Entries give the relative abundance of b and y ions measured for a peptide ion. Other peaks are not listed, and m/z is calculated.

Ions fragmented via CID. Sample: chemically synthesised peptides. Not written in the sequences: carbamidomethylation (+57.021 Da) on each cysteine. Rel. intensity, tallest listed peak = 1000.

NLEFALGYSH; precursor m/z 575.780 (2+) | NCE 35
[
228.134  400 <b2>
243.109  90 <y2>
357.177  350 <b3>
406.172  250 <y3>
462.217  50 <y8²⁺>
463.194  840 <y4>
504.245  230 <b4>
518.759  80 <y9²⁺>
647.315  470 <y6>
688.366  430 <b6>
745.388  110 <b7>
794.383  960 <y7>
908.451  90 <b8>
923.426  1000 <y8>
995.483  30 <b9>
]

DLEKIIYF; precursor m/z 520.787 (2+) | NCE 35
[
166.086  200 <y1>
229.118  160 <b2>
329.150  830 <y2>
358.161  80 <b3>
406.731  30 <y6²⁺>
438.247  110 <b7²⁺>
442.234  80 <y3>
463.273  20 <y7²⁺>
486.256  50 <b4>
555.318  40 <y4>
599.340  120 <b5>
683.413  170 <y5>
712.424  1000 <b6>
812.455  580 <y6>
875.487  890 <b7>
]

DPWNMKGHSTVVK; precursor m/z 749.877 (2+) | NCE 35
[
533.329  10 <y5>
550.798  20 <y10²⁺>
627.290  20 <b11²⁺>
644.250  100 <b5>
676.824  30 <b12²⁺>
692.364  1000 <y12²⁺>
727.410  50 <y7>
855.505  30 <y8>
986.545  20 <y9>
1100.588  30 <y10>
]

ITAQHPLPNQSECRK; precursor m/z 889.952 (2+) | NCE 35
[
303.214  20 <y2>
414.235  20 <b4>
463.245  60 <y3>
509.740  20 <y8²⁺>
550.796  10 <b10²⁺>
551.294  240 <b5>
592.287  20 <y4>
594.312  10 <b11²⁺>
614.809  30 <y10²⁺>
648.346  50 <b6>
679.319  30 <y5>
683.338  130 <y11²⁺>
738.849  30 <b13²⁺>
747.368  10 <y12²⁺>
761.430  190 <b7>
782.886  130 <y13²⁺>
807.378  20 <y6>
816.899  110 <b14²⁺>
833.410  50 <y14²⁺>
858.483  80 <b8>
921.421  10 <y7>
972.526  30 <b9>
1018.473  450 <y8>
1100.585  160 <b10>
1131.557  70 <y9>
1187.617  10 <b11>
1228.610  1000 <y10>
1316.659  60 <b12>
1365.669  60 <y11>
]

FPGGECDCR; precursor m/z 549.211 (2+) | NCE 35
[
245.128  40 <b2>
302.150  20 <b3>
335.150  550 <y2>
359.171  10 <b4>
427.150  40 <y7²⁺>
450.177  30 <y3>
475.676  1000 <y8²⁺>
488.214  40 <b5>
610.207  100 <y4>
739.250  30 <y5>
763.272  490 <b7>
796.271  70 <y6>
853.293  330 <y7>
923.302  10 <b8>
950.345  40 <y8>
]

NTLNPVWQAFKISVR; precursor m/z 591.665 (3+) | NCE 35
[
216.098  90 <b2>
301.703  20 <y5²⁺>
329.182  60 <b3>
443.225  80 <b4>
474.303  30 <y4>
567.825  50 <y9²⁺>
617.359  10 <y10²⁺>
665.885  830 <y11²⁺>
722.907  1000 <y12²⁺>
779.449  940 <y13²⁺>
829.972  20 <y14²⁺>
]

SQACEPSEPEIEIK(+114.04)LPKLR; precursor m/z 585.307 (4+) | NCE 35
[
216.098  40 <b2>
287.135  20 <b3>
313.721  10 <y5²⁺>
408.599  10 <y9³⁺>
434.790  10 <y6²⁺>
447.166  20 <b4>
483.964  1000 <y11³⁺>
491.332  30 <y7²⁺>
513.351  20 <y4>
526.979  10 <y12³⁺>
555.853  30 <y8²⁺>
576.208  100 <b5>
612.395  60 <y9²⁺>
631.354  20 <y15³⁺>
673.261  20 <b6>
676.917  30 <y10²⁺>
684.698  130 <y16³⁺>
708.377  550 <y17³⁺>
725.443  300 <y11²⁺>
760.293  20 <b7>
789.964  40 <y12²⁺>
833.480  20 <y13²⁺>
882.007  120 <y14²⁺>
889.336  110 <b8>
946.528  10 <y15²⁺>
]

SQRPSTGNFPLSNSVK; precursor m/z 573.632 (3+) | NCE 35
[
216.098  10 <b2>
372.716  460 <y7²⁺>
414.702  60 <b8²⁺>
446.250  100 <y8²⁺>
447.256  20 <y4>
488.236  1000 <b9²⁺>
503.272  10 <y9²⁺>
531.783  10 <y10²⁺>
534.288  70 <y5>
536.762  40 <b10²⁺>
556.284  140 <b5>
593.304  40 <b11²⁺>
636.820  20 <b12²⁺>
647.372  90 <y6>
657.331  10 <b6>
674.349  40 <y13²⁺>
714.353  20 <b7>
737.358  10 <b14²⁺>
744.425  710 <y7>
752.399  80 <y14²⁺>
786.892  30 <b15²⁺>
816.429  20 <y15²⁺>
828.396  70 <b8>
891.493  30 <y8>
975.464  160 <b9>
]